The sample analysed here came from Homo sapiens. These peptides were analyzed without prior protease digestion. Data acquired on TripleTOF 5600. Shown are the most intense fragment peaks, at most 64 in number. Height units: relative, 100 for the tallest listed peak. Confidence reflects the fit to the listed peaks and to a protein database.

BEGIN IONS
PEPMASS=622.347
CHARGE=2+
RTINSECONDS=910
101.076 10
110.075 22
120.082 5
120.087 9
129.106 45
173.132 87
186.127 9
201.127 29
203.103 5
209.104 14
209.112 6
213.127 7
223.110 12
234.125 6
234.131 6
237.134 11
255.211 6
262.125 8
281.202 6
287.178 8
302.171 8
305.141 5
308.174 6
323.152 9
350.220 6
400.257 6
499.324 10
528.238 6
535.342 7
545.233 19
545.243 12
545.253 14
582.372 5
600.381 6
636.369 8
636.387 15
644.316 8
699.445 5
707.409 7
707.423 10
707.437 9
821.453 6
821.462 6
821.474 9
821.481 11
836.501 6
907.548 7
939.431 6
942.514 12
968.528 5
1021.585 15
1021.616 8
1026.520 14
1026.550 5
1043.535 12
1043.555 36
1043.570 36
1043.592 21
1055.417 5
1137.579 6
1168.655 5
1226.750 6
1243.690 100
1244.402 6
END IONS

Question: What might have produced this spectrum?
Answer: TVTGKLVHANFG (high)

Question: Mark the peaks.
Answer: [(223.110, "y2 +FG"), (545.243, "y5 +HAN"), (644.316, "y6 +V"), (942.514, "y9 +GKL"), (1043.570, "y10 +T"), (201.127, "b2 +TV"), (302.171, "b3 +T"), (600.381, "b6 +GKL"), (699.445, "b7 +V"), (350.220, "b7^2"), (836.501, "b8 +H"), (907.548, "b9 +A"), (1021.585, "b10 +N"), (1168.655, "b11 +F"), (528.238, "y5-17"), (1026.550, "y10-17"), (582.372, "b6-18"), (173.132, "a2"), (1243.690, "parent"), (287.178, "int TGK"), (308.174, "int VHA"), (323.152, "int HAN"), (400.257, "int TGKL"), (120.082, "Imm-F")]

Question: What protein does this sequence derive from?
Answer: Transferrin receptor protein 1 (TFRC, P02786), residues 227 to 238.